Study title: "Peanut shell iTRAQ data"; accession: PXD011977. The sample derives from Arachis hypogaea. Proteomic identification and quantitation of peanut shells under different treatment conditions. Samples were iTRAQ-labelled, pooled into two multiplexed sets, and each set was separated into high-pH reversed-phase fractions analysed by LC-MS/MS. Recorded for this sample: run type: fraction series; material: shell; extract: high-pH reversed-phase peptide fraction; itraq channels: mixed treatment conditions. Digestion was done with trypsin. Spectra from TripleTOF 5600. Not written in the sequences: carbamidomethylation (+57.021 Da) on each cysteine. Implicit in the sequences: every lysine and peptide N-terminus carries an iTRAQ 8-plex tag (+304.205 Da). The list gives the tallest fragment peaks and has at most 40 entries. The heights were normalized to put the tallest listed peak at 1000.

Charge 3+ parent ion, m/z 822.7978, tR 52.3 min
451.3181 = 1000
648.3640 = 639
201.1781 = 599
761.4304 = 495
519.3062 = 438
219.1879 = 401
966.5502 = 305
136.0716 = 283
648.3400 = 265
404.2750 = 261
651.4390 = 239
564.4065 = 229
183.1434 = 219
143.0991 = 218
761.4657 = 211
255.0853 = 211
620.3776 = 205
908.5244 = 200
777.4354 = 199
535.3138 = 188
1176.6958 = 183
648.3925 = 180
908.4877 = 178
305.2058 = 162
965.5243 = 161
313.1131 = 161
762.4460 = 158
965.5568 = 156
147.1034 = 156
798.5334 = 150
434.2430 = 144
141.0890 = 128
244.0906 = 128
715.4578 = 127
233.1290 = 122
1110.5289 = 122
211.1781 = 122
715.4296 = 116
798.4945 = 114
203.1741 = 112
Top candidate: VDEIFGPINESYFSIK
Probability: 0.99
PTMs: only the fixed ones
Mass error: +16.7 ppm
Matched intensity: 35%
Bond coverage: 10 of 15
Residues the ladder does not order: P7-Y12
Labelled peaks:
* 404.2750 = b1+
* 451.3181 = y1+
* 519.3062 = b2+
* 564.4065 = y2+
* 648.3400 = b3+
* 651.4390 = y3+
* 761.4304 = b4+
* 798.4945 = y4+
* 908.4877 = b5+
* 965.5243 = b6+